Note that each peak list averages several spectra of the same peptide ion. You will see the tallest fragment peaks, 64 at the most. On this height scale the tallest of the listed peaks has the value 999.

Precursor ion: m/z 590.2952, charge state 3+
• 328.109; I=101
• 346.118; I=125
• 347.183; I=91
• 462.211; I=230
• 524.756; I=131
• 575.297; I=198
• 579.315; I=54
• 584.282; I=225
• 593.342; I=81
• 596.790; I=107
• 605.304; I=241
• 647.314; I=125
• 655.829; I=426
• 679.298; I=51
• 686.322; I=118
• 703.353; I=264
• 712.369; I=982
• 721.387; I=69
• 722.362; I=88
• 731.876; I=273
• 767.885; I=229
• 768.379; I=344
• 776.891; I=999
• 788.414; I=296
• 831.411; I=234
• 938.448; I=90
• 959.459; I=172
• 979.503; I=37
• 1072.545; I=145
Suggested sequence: DTEITHLQQQIDEAK (prob. 99%)
Mods: none
Theoretical neutral mass: 1767.8639 Da
Cleavages seen: 11 of 14
Fragment ions:
- y3, 347.183
- y4, 462.211
- y5, 575.297
- y6, 703.353
- y7, 831.411
- y8, 959.459
- y9, 1072.545
- y10(2+), 605.304
- y11(2+), 655.829
- y12(2+), 712.369
- y13(2+), 776.891
- b3, 346.118
- b8, 938.448
- y6-NH3, 686.322
- y10-NH3(2+), 596.790
- y11-NH3(2+), 647.314
- y13-H2O(2+), 767.885
- y13-NH3(2+), 768.379
- b3-H2O, 328.109
- b6-H2O, 679.298
- b9-H2O(2+), 524.756
- parent-H2O(3+), 584.282

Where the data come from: The origin of the sample is Zea mays. Ion dissociation was performed by CID.